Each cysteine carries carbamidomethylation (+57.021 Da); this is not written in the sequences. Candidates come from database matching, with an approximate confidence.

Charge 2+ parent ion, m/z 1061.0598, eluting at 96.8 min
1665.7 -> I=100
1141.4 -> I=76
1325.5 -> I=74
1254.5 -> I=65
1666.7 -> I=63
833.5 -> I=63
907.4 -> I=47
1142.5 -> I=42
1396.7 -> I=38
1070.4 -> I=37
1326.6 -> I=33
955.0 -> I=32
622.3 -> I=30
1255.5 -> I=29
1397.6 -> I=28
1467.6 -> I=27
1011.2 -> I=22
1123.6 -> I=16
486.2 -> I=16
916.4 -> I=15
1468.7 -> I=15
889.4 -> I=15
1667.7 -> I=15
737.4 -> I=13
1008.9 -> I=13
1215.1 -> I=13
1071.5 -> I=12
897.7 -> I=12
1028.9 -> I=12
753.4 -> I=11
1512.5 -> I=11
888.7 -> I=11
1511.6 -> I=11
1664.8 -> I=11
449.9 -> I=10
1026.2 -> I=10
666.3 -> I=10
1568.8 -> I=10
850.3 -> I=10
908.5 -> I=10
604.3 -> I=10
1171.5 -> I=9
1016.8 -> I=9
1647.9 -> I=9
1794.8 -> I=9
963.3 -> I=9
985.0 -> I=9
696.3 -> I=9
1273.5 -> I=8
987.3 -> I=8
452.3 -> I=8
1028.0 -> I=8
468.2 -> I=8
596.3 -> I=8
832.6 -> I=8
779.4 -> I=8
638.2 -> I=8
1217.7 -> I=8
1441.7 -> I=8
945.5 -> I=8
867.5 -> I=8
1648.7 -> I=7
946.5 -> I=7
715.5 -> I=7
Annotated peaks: 486.2: y4, 622.3: y5, 737.4: y6, 907.4: y8, 1070.4: y9, 1141.4: y10, 1254.5: y11, 1325.5: y12, 1396.7: y13, 1467.6: y14, 1568.8: y15, 1665.7: y16, 833.5: y16++, 1794.8: y17, 955.0: y18++, 867.5: b9, 468.2: y4-H2O, 604.3: y5-H2O, 779.4: b8-NH3, 963.3: b10-NH3, 850.3: y7 or b9-NH3, 908.5: y8 M+1, 1071.5: y9 M+1, 1142.5: y10 M+1, 1255.5: y11 M+1, 1326.6: y12 M+1, 1397.6: y13 M+1, 1468.7: y14 M+1, 1666.7: y16 M+1
Proposed peptide: VINEPTAAALAYGLDK(+8)SEDK(+8) 0.99
Mods: a heavy SILAC label on K16 and a heavy SILAC label on K20
Chemical formula: C80[13C]12H149N19[15N]4O33
Calculated mass: 2120.0972 Da
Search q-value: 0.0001

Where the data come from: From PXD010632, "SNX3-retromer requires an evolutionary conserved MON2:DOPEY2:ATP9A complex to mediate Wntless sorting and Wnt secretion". Sample: Homo sapiens. The sample: strain: RPE-1; material: cell lysate; extract: GFP nanotrap immunoprecipitation; silac channels: GFP (light), GFP-SNX3 (medium), GFP-SNX12 (heavy). Digest: trypsin. Fragmentation: CID; instrument: LTQ Orbitrap Velos. Expect fragment mass errors of up to 0.5 m/z.